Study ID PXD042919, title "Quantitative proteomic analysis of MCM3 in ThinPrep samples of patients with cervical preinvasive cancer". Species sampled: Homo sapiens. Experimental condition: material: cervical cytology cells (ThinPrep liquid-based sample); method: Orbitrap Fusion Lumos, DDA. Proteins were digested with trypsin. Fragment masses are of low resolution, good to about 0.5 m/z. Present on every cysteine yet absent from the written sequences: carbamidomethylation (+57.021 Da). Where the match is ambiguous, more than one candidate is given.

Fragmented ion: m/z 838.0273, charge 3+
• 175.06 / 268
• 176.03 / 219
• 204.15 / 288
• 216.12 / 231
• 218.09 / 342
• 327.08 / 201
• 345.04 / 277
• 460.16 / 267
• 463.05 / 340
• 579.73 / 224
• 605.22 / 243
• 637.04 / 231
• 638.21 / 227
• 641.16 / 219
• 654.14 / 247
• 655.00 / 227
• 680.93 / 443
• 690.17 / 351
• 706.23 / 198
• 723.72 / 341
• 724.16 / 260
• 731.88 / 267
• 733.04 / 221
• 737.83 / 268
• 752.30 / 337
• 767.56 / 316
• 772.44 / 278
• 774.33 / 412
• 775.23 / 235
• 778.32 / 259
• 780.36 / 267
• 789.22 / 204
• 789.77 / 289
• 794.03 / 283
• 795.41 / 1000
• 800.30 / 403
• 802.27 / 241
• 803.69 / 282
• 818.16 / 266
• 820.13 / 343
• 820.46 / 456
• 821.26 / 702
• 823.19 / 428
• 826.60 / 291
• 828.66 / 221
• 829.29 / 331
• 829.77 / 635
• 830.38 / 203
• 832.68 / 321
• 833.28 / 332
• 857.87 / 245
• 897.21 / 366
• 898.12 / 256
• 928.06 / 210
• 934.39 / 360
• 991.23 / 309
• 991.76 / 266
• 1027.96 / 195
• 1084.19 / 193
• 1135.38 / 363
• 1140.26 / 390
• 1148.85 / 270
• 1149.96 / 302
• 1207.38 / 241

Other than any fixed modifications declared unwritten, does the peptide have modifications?
No, there is none to report.

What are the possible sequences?
SKEDAGEYECHASNSQGQASASAK, probability 0.99

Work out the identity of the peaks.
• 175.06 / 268 ?
• 176.03 / 219 ?
• 204.15 / 288 ?
• 216.12 / 231 b2
• 218.09 / 342 y2
• 327.08 / 201 b3-H2O
• 345.04 / 277 b3
• 460.16 / 267 b4
• 463.05 / 340 y5
• 579.73 / 224 ?
• 605.22 / 243 ?
• 637.04 / 231 ?
• 638.21 / 227 ?
• 641.16 / 219 ?
• 654.14 / 247 ?
• 655.00 / 227 ?
• 680.93 / 443 ?
• 690.17 / 351 ?
• 706.23 / 198 ?
• 723.72 / 341 b13-H2O(2+) or y21(3+)
• 724.16 / 260 ?
• 731.88 / 267 ?
• 733.04 / 221 ?
• 737.83 / 268 ?
• 752.30 / 337 y15(2+)
• 767.56 / 316 ?
• 772.44 / 278 ?
• 774.33 / 412 ?
• 775.23 / 235 ?
• 778.32 / 259 ?
• 780.36 / 267 ?
• 789.22 / 204 ?
• 789.77 / 289 b14(2+)
• 794.03 / 283 ?
• 795.41 / 1000 ?
• 800.30 / 403 ?
• 802.27 / 241 ?
• 803.69 / 282 ?
• 818.16 / 266 ?
• 820.13 / 343 ?
• 820.46 / 456 ?
• 821.26 / 702 ?
• 823.19 / 428 ?
• 826.60 / 291 ?
• 828.66 / 221 ?
• 829.29 / 331 ?
• 829.77 / 635 ?
• 830.38 / 203 ?
• 832.68 / 321 ?
• 833.28 / 332 b15(2+)
• 857.87 / 245 ?
• 897.21 / 366 b16(2+)
• 898.12 / 256 ?
• 928.06 / 210 ?
• 934.39 / 360 y10
• 991.23 / 309 ?
• 991.76 / 266 y19(2+)
• 1027.96 / 195 ?
• 1084.19 / 193 y21(2+)
• 1135.38 / 363 y12
• 1140.26 / 390 ?
• 1148.85 / 270 y22(2+)
• 1149.96 / 302 ?
• 1207.38 / 241 ?

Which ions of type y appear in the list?
y2, y5, y10, y12, y15, y19, y21 and y22.

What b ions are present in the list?
b2, b3, b4, b14, b15 and b16.